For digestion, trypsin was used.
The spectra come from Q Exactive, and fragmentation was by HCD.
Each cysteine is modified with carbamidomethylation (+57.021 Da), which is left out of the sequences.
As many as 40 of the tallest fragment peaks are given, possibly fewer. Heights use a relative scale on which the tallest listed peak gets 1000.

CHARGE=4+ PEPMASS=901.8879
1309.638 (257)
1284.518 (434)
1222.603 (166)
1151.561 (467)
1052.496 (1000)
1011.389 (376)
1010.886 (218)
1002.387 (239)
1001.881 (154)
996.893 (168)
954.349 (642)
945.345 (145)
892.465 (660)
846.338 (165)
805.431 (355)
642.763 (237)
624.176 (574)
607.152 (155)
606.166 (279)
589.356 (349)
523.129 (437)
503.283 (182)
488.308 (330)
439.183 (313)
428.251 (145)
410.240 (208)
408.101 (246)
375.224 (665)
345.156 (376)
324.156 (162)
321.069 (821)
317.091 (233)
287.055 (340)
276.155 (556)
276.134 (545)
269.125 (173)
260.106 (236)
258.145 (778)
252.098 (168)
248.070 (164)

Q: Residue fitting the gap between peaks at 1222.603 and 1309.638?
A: Taking the difference yields 87.035, in agreement with serine (S), residue mass 87.032.

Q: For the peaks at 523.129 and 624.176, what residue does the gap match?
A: They sit 101.047 apart, and that matches threonine (T) (residue mass 101.048).

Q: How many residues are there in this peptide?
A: 31 residues.

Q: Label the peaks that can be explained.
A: 276.155 (y2 +EK), 375.224 (y3 +V), 488.308 (y4 +L), 589.356 (y5 +T), 805.431 (y7 +SE), 892.465 (y8 +S), 1052.496 (y9 +C), 1151.561 (y10 +V), 1222.603 (y11 +A), 1309.638 (y12 +S), 321.069 (b2 +CC), 408.101 (b3 +S), 523.129 (b4 +D), 624.176 (b5 +T), 954.349 (b16^2), 1010.886 (b17^2 +L), 258.145 (y2-H2O), 606.166 (b5-H2O), 945.345 (b16-H2O^2), 1001.881 (b17-H2O^2), 248.070 (CS internal), 260.106 (VC internal), 276.134 (FQ internal), 324.156 (PPE internal), 439.183 (PPED internal), 1002.387 (b17-H2O^2+i), 1011.389 (b17^2+i)

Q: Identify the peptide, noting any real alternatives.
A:
1. CCSDTPPEDCERDVADLFQSAVCSSETLVEK (0.99)

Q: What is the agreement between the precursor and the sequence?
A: A theoretical m/z of 901.8850 puts the error at +3.2 ppm.

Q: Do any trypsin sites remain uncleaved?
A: Missed after R12; count 1.

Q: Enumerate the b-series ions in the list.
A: b2, b3, b4, b5, b16 and b17.